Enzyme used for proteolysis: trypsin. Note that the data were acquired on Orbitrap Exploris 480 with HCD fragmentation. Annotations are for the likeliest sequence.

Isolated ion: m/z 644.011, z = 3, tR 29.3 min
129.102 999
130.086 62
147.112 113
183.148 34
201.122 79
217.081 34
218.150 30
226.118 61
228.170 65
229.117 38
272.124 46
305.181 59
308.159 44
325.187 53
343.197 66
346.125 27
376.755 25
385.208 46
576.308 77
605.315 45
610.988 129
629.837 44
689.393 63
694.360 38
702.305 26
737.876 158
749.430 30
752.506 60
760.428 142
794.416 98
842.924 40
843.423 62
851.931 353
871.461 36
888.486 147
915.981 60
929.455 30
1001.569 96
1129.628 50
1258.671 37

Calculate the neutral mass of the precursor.
That works out to 1929.011 Da: (m/z − 1.00728) × 3.

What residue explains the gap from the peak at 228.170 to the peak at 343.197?
Here the gap is 115.027, a match for aspartate (D) with its residue mass of 115.027.

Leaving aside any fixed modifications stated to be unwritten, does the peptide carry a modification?
No modifications to list.

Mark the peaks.
mz,ion
147.112,y(1) +K
218.150,y(2) +A
305.181,y(3) +S
576.308,y(5) +RD
689.393,y(6) +I
760.428,y(7) +A
888.486,y(8) +Q
1001.569,y(9) +L
1129.628,y(10) +Q
1258.671,y(11) +E
629.837,y(11)^2
694.360,y(12)^2 +E
737.876,y(13)^2 +S
794.416,y(14)^2 +L
851.931,y(15)^2 +D
915.981,y(16)^2 +K
610.988,y(16)^3
228.170,b(2) +VK
343.197,b(3) +D
929.455,b(8)
129.102,y(1)-H2O
130.086,y(1)-NH3
201.122,y(2)-NH3
871.461,y(8)-NH3
842.924,y(15)-H2O^2
843.423,y(15)-NH3^2
325.187,b(3)-H2O
217.081,int(SE)
229.117,int(DL)
346.125,int(SEE)

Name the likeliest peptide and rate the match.
VKDLSEEQLQAIRDSAK [99%]